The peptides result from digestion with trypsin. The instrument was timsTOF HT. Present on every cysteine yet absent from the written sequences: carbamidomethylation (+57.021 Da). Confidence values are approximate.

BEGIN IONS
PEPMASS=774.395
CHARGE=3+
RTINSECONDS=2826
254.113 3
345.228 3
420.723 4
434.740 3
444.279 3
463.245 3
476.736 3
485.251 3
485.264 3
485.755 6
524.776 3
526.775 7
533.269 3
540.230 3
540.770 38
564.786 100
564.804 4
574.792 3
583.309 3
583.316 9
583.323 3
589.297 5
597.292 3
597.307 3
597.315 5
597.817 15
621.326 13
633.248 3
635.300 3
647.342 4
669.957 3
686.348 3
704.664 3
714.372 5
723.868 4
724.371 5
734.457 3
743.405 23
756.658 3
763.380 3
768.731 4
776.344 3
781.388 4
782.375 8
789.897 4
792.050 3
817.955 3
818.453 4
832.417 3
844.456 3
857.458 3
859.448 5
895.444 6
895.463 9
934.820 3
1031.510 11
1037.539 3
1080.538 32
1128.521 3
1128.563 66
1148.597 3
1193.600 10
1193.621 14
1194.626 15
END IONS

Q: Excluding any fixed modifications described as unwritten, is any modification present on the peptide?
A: No modification to report.

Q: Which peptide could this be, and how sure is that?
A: TFKEEFIGQIPSSNPDSVIGR (confidence 99%)

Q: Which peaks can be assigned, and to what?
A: y11^2+ = 564.786, y11 = 1128.563, b9^2+ = 540.770, b9 = 1080.538, y7 = 743.405, b10 M+1 = 1194.626, b10 = 1193.621, y12^2+ = 621.326, y10 = 1031.510, b7 = 895.463, b6 = 782.375, b10^2+ = 597.315, b13-17^2+ = 724.371, y8-17^2+ = 420.723, b14-17^2+ = 781.388, precursor-17^3+ = 768.731, b14^2+ = 789.897, b13-18^2+ = 723.868, b8^2+ = 476.736, b5 = 635.300, y3 = 345.228, y8 = 857.458

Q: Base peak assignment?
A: The peak at m/z 564.786 is y11^2+: the last 11 residues (PSSNPDSVIGR), charge 2+.

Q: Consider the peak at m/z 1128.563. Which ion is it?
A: That's y11 at m/z 1128.563, in other words the last 11 residues (PSSNPDSVIGR), charge 1+.

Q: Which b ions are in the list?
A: b5, b6, b7, b8, b9, b10 and b14.

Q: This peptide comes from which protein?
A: Small ribosomal subunit protein eS1 (rps3ae, A0ABY6HJZ7), residues 30 to 50.